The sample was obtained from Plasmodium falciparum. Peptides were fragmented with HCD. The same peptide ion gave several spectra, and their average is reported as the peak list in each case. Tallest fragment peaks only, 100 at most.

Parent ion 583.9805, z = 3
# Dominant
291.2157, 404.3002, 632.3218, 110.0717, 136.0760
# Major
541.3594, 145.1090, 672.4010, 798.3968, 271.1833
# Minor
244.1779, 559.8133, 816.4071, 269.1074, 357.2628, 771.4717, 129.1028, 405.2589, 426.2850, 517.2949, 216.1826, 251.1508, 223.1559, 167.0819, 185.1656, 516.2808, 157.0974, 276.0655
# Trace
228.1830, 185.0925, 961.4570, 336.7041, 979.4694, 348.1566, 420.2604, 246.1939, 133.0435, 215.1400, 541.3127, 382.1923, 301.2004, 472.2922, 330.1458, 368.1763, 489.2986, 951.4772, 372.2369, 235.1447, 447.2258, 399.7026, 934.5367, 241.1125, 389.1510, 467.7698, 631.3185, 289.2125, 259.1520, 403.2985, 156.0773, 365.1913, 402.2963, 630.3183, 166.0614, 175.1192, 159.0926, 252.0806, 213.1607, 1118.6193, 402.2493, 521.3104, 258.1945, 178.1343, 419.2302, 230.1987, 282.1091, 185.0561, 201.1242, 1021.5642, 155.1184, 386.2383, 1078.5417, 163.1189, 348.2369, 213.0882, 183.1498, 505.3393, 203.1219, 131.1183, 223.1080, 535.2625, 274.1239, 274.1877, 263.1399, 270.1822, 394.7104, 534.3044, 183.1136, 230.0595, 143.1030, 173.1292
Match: (+144.10)-VIC(+57.02)DPSYVMHLK(+144.10)
Estimated probability: 99%
Chemical formula: C73[13C]6H128N18[15N]2O20S2 | Monoisotopic mass: 1748.9197 Da | Intensity explained: 83% | Order not fixed by the main ion series: none
Assignments:
  110.0717 immonium H
  133.0435 immonium C(cam)
  136.0760 immonium Y
  145.1090 cleaved tag
  157.0974 internal-PS-CO
  167.0819 internal-PS-H2O
  185.0925 internal-PS
  213.0882 internal-DP
  216.1826 a(1)
  223.1559 internal-HL-CO
  235.1447 internal-YV-CO
  241.1125 internal-MH-CO
  244.1779 b(1)
  251.1508 internal-HL
  263.1399 internal-YV
  269.1074 internal-MH
  271.1833 y(3)²⁺
  274.1239 internal-IC(+57.02)
  274.1877 y(1)-NH3
  276.0655 internal-C(+57.02)D
  291.2157 y(1)
  330.1458 internal-PSY-H2O
  336.7041 y(4)²⁺
  348.1566 internal-PSY
  357.2628 b(2)
  368.1763 internal-VMH
  382.1923 internal-MHL
  386.2383 y(5)²⁺
  389.1510 internal-IC(+57.02)D
  404.3002 y(2)
  447.2258 internal-PSYV
  467.7698 y(6)²⁺
  489.2986 a(3)
  517.2949 b(3)
  541.3594 y(3)
  559.8133 y(8)²⁺
  632.3218 b(4)
  672.4010 y(4)
  771.4717 y(5)
  798.3968 b(6)-H2O
  816.4071 b(6)
  934.5367 y(6)
  951.4772 a(7)
  961.4570 b(7)-H2O
  979.4694 b(7)
  1021.5642 y(7)
  1078.5417 b(8)
  1118.6193 y(8)